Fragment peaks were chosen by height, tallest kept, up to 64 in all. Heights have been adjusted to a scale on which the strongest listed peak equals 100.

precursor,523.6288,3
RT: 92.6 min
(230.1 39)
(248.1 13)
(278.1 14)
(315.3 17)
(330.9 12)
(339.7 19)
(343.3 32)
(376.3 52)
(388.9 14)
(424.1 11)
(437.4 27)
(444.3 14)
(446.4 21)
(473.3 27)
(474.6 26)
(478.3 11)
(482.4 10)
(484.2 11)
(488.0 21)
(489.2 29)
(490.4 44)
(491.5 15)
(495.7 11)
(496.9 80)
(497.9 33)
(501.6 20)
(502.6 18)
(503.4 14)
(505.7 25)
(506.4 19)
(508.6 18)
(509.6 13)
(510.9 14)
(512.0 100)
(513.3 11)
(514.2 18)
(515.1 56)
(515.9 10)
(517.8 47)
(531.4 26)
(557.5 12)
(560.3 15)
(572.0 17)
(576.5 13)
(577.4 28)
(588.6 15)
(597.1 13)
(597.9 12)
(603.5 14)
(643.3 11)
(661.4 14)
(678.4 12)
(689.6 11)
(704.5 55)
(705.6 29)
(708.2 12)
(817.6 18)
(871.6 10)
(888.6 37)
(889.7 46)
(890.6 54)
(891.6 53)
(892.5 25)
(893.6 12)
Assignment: [+229.1629]-IGSMSSVTSNK[+229.1629] (prob. 99%)
PTMs: a TMT 6/10/11-plex tag on the N-terminus and a TMT 6/10/11-plex tag on K11
Formula: C60[13C]8H119N15[15N]2O22S
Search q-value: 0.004
From protein: Protein ITPRID2 (ITPRID2, P28290)
Location: 268-278
Precursor neutral mass: 1567.865 Da
Explained peaks:
315.3 a1
343.3 b1
376.3 y1
446.4 b7²⁺
473.3 y2-NH3
490.4 y2
491.5 y2 M+1
496.9 b8²⁺
517.8 parent-H2O³⁺
577.4 y3
588.6 b10-H2O²⁺
661.4 y4-NH3
678.4 y4

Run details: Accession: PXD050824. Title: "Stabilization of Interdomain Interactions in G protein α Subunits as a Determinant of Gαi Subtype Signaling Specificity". Sampled organism(s): Homo sapiens. Proteolysis was carried out with trypsin. Acquisition details: instrument Orbitrap Fusion, fragmentation CID. The fragment scans are low resolution (about ±0.5 m/z).